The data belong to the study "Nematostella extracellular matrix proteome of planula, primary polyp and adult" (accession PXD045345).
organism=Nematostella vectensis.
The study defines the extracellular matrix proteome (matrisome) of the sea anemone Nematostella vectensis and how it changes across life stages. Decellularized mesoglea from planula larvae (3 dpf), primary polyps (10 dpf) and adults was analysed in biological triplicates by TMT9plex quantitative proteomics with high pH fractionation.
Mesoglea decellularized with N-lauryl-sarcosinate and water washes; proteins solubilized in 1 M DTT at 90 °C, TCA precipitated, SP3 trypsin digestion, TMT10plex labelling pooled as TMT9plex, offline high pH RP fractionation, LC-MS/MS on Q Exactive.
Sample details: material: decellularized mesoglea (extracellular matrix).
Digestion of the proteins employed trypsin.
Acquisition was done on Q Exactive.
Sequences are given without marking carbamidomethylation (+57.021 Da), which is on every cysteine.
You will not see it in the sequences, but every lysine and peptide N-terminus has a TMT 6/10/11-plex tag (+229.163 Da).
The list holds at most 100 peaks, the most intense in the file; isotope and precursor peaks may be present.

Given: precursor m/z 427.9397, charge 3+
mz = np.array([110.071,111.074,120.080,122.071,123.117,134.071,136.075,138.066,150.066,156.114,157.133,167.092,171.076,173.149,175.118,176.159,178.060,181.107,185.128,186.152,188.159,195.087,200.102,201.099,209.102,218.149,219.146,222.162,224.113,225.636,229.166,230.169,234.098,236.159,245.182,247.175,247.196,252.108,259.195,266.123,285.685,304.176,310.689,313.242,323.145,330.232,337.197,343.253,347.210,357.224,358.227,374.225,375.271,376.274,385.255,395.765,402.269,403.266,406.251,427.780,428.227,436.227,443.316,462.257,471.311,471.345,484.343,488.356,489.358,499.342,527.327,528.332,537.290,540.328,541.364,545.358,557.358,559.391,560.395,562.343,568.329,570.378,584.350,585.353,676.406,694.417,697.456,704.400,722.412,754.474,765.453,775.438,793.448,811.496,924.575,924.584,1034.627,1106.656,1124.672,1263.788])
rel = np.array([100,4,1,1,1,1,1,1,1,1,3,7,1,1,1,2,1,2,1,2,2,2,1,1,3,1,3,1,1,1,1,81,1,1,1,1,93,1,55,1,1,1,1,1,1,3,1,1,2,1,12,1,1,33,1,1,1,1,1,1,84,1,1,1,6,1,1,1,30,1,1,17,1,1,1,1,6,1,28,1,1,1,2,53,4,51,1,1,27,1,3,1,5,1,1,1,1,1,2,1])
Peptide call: QLGGHAIK, probability 99%
Chemical formula: C52[13C]8H102N14[15N]2O14
Theoretical neutral mass: 1280.7971 Da
Precursor error: +0.2 ppm
Intensity explained: 63%
Bonds covered: 7 of 7
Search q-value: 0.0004
Precursor neutral mass: 1280.797 Da
Stretches of unproven order: none
Interpreted peaks:
110.071 Imm-H
230.169 whole tag
585.353 b(4)
694.417 a(5)
376.274 y(1)
489.358 y(2)
560.395 y(3)
722.412 b(5)
528.332 b(3)
358.227 b(1)
167.092 internal GH-CO
471.311 b(2)
557.358 a(4)
793.448 b(6)
111.074 Imm-H isotope
330.232 a(1)
209.102 internal HA
765.453 a(6)
157.133 internal AI-CO
181.107 internal HA-CO
195.087 internal GH
443.316 a(2)
775.438 b(6)-H2O
811.496 y(6)
252.108 internal GGH
266.123 internal GHA
406.251 y(6)²⁺
323.145 internal GGHA
697.456 y(4)
704.400 b(5)-H2O
568.329 b(4)-NH3
754.474 y(5)
185.128 internal AI
924.575 y(7)
471.345 y(2)-H2O
245.182 y(2)²⁺